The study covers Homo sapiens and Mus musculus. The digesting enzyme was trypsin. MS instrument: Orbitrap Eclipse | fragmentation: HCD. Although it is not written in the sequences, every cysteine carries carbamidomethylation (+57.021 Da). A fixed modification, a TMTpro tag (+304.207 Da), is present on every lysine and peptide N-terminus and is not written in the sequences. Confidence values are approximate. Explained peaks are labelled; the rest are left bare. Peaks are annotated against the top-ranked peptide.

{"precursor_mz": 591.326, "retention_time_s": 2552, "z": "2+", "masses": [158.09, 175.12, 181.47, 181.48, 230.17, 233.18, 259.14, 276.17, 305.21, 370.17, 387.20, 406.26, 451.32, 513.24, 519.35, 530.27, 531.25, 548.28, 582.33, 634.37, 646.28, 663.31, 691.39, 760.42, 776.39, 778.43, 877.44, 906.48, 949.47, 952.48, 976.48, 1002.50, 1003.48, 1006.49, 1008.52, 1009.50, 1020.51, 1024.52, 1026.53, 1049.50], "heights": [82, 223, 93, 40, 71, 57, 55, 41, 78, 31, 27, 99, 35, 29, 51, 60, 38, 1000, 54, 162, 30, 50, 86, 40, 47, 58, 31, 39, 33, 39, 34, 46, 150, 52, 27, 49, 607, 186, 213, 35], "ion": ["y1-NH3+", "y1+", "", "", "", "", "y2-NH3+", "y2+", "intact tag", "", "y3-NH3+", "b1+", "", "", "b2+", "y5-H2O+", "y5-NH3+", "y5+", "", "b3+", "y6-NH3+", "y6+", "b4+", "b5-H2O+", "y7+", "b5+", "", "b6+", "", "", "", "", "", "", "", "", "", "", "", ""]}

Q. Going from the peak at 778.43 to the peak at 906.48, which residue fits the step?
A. Taking the difference yields 128.05, in agreement with glutamine (Q), residue mass 128.06.

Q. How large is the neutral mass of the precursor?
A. Using (m/z − 1.00728) × 2, the mass is 1180.637 Da.

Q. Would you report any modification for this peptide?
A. The answer is no.

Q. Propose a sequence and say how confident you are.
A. TIDGSQTR (near certain)

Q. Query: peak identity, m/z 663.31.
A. m/z 663.31 is assigned as y6+, that is, the last 6 residues (DGSQTR), charge 1+.

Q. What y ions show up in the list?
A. y1, y2, y5, y6 and y7.

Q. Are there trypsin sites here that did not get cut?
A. No, none.